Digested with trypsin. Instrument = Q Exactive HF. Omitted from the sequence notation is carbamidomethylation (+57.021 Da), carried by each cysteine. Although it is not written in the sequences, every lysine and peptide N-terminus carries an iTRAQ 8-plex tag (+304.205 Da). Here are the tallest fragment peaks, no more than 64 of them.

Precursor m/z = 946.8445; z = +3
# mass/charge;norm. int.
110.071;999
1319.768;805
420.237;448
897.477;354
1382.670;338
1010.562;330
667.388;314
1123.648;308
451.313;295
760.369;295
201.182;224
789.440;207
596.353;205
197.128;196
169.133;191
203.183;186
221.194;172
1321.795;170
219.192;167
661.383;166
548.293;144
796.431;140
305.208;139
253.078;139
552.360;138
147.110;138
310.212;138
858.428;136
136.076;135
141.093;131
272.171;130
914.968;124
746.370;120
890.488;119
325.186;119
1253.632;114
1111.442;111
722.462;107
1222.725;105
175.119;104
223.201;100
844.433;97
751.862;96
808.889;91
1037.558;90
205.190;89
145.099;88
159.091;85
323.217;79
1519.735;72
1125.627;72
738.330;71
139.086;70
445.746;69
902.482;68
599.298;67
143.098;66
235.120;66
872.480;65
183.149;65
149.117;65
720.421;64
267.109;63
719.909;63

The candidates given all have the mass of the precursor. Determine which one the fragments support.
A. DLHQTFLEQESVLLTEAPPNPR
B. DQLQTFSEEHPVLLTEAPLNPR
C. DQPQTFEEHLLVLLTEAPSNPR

The peptide is DQLQTFSEEHPVLLTEAPLNPR (B). Ion types: b and y; matched: 3 for A, 23 for B and 4 for C.

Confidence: 0.90
Fragment assignments: imm. H at 110.07; internal-PV-28 at 169.13; y1 at 175.12; internal-PV at 197.13; internal-HP at 235.12; internal-EH at 267.11; y2 at 272.17; internal-PVL at 310.21; internal-PLN at 325.19; b1 at 420.24; b2 at 548.29; y5 at 596.35; b3 at 661.38; y6 at 667.39; y13-18^2 at 719.91; b10-17^2 at 751.86; b10^2 at 760.37; b4 at 789.44; y7 at 796.43; b11^2 at 808.89; b12^2 at 858.43; b5-18 at 872.48; b5 at 890.49; y8 at 897.48; b13^2 at 914.97; y9 at 1010.56; b6 at 1037.56; y10 at 1123.65; y11 at 1222.73; b8 at 1253.63; y12 at 1319.77; b9 at 1382.67; b10 at 1519.74